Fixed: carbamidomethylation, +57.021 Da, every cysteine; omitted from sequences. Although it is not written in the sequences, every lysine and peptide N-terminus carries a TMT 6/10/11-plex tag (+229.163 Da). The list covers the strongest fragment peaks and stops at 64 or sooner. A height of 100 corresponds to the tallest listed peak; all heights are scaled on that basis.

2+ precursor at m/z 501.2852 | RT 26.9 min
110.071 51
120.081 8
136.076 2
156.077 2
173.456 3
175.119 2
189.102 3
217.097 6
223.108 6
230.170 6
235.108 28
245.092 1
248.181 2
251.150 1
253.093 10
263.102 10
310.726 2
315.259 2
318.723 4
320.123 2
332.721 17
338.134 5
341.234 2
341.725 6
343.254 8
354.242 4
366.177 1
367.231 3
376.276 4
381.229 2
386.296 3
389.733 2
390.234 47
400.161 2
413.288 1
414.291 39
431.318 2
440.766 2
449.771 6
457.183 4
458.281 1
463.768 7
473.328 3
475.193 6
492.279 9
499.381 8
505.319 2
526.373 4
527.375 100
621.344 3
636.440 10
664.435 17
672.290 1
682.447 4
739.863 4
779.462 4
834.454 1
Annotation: immonium H = 110.071, immonium F = 120.081, y2 = 223.108, tag ion = 230.170, internal N[Deamidated]F-CO = 235.108, internal LH = 251.150, internal HN[Deamidated] = 253.093, internal N[Deamidated]F = 263.102, a1 = 315.259, y3-H2O = 320.123, b4 2+ = 332.721, y3 = 338.134, b1 = 343.254, internal LHN[Deamidated] = 366.177, b5-H2O 2+ = 381.229, a2 = 386.296, b5 2+ = 390.234, internal HN[Deamidated]F = 400.161, b2 = 414.291, y4-H2O = 457.183, b6 2+ = 463.768, y4 = 475.193, p-H2O 2+ = 492.279, a3 = 499.381, b3 = 527.375, a4 = 636.440, b4 = 664.435, b5 = 779.462
Possible identities:
1) LALHN[Deamidated]FG [confident, 99%]
Chemical formula: C44[13C]4H73N10[15N]O12 | Explained intensity: 83% | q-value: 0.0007 | From protein: Nuclear transport factor 2 (NUTF2, P61970) | Position in protein: 121-127 | Order not shown by the fragments: none

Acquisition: Material from Homo sapiens was analysed. Experimental condition: material: sperm from semen; clinical group: normal. The protease here was trypsin. These are HCD spectra acquired on Orbitrap Fusion.